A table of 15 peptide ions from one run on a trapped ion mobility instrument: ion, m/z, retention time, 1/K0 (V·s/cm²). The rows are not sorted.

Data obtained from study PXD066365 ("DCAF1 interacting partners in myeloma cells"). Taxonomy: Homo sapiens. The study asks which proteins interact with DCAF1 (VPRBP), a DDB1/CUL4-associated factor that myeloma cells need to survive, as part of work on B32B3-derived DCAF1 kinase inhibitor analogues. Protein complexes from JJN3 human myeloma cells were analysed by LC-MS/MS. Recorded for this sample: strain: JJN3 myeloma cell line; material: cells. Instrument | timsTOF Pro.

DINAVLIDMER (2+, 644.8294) RT 93.8 min; 1/K0 = 0.916
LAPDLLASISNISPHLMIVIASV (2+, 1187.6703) RT 118.9 min; 1/K0 = 1.357
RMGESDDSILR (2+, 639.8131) RT 42.0 min; 1/K0 = 0.908
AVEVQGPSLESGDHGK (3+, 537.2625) RT 43.5 min; 1/K0 = 0.790
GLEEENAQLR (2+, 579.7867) RT 43.0 min; 1/K0 = 0.877
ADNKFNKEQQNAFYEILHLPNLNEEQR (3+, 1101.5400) RT 93.1 min; 1/K0 = 1.066
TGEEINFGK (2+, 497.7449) RT 45.8 min; 1/K0 = 0.798
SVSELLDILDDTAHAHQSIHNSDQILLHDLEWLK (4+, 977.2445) RT 110.6 min; 1/K0 = 1.139
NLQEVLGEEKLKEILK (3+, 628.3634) RT 87.3 min; 1/K0 = 0.872
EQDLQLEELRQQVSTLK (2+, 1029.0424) RT 85.8 min; 1/K0 = 1.235
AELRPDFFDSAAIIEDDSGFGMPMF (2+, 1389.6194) RT 117.2 min; 1/K0 = 1.380
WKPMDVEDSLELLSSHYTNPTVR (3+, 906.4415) RT 100.9 min; 1/K0 = 0.977
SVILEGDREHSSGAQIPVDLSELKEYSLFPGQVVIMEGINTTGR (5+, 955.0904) RT 108.5 min; 1/K0 = 1.113
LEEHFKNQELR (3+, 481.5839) RT 37.1 min; 1/K0 = 0.778
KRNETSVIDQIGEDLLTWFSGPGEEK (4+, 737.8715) RT 115.4 min; 1/K0 = 0.967